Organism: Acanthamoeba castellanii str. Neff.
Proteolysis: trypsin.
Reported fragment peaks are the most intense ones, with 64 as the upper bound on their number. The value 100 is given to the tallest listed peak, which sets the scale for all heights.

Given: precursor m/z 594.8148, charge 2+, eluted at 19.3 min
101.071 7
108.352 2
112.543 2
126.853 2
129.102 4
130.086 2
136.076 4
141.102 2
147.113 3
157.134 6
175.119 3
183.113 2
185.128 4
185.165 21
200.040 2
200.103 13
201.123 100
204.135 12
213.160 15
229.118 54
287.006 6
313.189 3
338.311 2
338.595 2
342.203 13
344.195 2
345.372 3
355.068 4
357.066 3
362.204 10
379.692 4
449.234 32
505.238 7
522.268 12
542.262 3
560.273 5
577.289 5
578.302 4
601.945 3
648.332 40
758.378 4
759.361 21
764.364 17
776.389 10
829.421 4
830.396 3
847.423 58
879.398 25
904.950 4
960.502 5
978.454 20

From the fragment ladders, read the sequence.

Taking the precursor at m/z 594.8148 with its charge of 2+, we get a neutral mass of 1187.615 Da.

The y ladder begins at 19.018 (water plus a proton) and is read from the C-terminus:
y1 147.113: +128.095 = K
y2 204.135: +57.022 = G
y4 362.204: +158.069 = tentatively A + S, or G + T, order unknown
y5 449.234: +87.030 = S
y6 577.289: +128.055 = Q
y7 648.332: +71.043 = A
y8 776.389: +128.057 = Q
y9 847.423: +71.034 = A
y10 960.502: +113.079 = L/I
Remainder from the last y ion to MH+: 228.12 = tentatively D + L/I, or E + V, order unknown

The b ladder begins at 1.007 (a proton) and is read from the N-terminus:
b2 229.118: +228.111 = tentatively D + L/I, or E + V, or M + P, order unknown
b3 342.203: +113.085 = L/I

What the steps support is [228.111 Da]LAQAQS[158.069 Da]GK; they leave the rest open. L stands for leucine or isoleucine, which have the same mass.

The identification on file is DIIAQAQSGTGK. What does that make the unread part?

Gap 228.111 -> DI (228.111)
Gap 158.069 -> GT (158.069)
Whole peptide: calculated 1187.615 Da, measured 1187.615.

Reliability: 0.99
Identified fragments: 101.071 -> imm Q; 129.102 -> y1-H2O; 130.086 -> y1-NH3; 147.113 -> y1; 157.134 -> internal IA-CO; 185.128 -> internal IA; 200.103 -> internal AQ; 201.123 -> a2; 204.135 -> y2; 229.118 -> b2; 313.189 -> internal IAQ; 342.203 -> b3; 344.195 -> y4-H2O; 362.204 -> y4; 379.692 -> y8-H2O 2+; 449.234 -> y5; 560.273 -> y6-NH3; 577.289 -> y6; 648.332 -> y7; 758.378 -> y8-H2O; 759.361 -> y8-NH3; 776.389 -> y8; 829.421 -> y9-H2O; 830.396 -> y9-NH3; 847.423 -> y9; 960.502 -> y10